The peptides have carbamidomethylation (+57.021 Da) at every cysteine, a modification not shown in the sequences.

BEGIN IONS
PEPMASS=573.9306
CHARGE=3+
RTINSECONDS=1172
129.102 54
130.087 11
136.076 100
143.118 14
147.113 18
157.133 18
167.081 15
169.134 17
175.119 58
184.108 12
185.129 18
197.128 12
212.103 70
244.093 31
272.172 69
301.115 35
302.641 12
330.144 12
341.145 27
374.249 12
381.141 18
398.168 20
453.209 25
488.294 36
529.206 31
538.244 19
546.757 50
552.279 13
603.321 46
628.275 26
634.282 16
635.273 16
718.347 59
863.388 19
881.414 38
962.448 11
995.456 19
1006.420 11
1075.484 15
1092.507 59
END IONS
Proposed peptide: VPNEGMPNYDDNAKR (prob. 99%)
Calculated monoisotopic mass: 1718.7682 Da | Precursor mass error: +1.0 ppm | Share of listed intensity explained: 68% | Bonds covered: 9 of 14 | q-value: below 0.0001 | Protein's organism: Echinococcus multilocularis | Precursor neutral mass: 1718.770 Da | Residues whose order the peaks leave open: V1-P2, N3-M6, A13-K14
Peak labels: 136.076 (immonium Y), 169.134 (a2), 175.119 (y1), 184.108 (int. PN-CO), 197.128 (b2), 212.103 (int. PN), 244.093 (int. NE), 301.115 (int. NEG), 341.145 (int. PNE), 374.249 (y3), 398.168 (int. PNEG), 488.294 (y4), 529.206 (int. PNEGM), 538.244 (y9-NH3++), 546.757 (y9++), 603.321 (y5), 628.275 (b6), 718.347 (y6), 881.414 (y7), 995.456 (y8), 1075.484 (y9-NH3), 1092.507 (y9)

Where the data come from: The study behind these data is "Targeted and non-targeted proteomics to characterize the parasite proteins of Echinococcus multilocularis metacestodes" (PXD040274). Organism of origin: Echinococcus multilocularis. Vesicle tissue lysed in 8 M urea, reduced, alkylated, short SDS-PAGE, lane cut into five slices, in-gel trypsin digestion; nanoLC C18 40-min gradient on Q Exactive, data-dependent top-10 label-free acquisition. The sample: material: metacestode vesicle tissue; method: nanoLC C18, Q Exactive, data-dependent label-free. Protease: trypsin. Which fragmentation method? HCD.